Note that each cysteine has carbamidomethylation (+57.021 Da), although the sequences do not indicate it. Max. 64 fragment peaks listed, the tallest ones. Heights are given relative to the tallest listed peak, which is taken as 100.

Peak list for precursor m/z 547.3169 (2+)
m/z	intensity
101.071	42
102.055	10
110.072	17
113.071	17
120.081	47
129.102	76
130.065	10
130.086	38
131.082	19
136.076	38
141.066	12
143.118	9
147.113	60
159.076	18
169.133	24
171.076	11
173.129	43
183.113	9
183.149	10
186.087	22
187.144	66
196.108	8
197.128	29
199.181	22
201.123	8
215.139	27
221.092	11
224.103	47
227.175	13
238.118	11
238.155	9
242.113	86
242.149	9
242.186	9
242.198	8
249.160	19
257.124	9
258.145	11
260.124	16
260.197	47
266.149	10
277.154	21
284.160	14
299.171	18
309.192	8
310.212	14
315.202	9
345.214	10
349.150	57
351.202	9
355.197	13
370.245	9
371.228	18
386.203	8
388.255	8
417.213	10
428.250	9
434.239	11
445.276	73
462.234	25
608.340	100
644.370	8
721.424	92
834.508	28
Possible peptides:
  ASTLLYGQLK (99%)
Molecular formula: C50H84N12O15
Calculated monoisotopic mass: 1092.6179 Da
Error: +1.2 ppm
Explained intensity: 73%
Bond coverage: 8 of 9
Protein: DnaJ homolog subfamily C member 10 (Dnajc10, Q9DC23)
Organism: Mus musculus
Measured neutral mass: 1092.619 Da
Peak labels:
* 147.113 = y1
* 260.197 = y2
* 388.255 = y3
* 445.276 = y4
* 608.340 = y5
* 721.424 = y6
* 834.508 = y7
* 159.076 = b2
* 260.124 = b3
* 129.102 = y1-H2O
* 130.086 = y1-NH3
* 242.186 = y2-H2O
* 370.245 = y3-H2O
* 371.228 = y3-NH3
* 428.250 = y4-NH3
* 141.066 = b2-H2O
* 242.113 = b3-H2O
* 355.197 = b4-H2O
* 131.082 = a2
* 186.087 = internal GQ
* 187.144 = internal TL-CO
* 197.128 = internal TL-H2O
* 199.181 = internal LL-CO
* 215.139 = internal TL
* 221.092 = internal YG
* 227.175 = internal LL
* 242.149 = internal QL
* 249.160 = internal LY-CO
* 277.154 = internal LY
* 299.171 = internal GQL
* 349.150 = internal YGQ
* 462.234 = internal LYGQ
* 101.071 = Imm-Q
* 136.076 = Imm-Y

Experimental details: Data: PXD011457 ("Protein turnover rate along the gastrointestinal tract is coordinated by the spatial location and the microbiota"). The biological material was derived from Mus musculus. Conditions of this sample: fraction: SAX fraction pH 11. Digestion protease: trypsin. Dissociation method: HCD.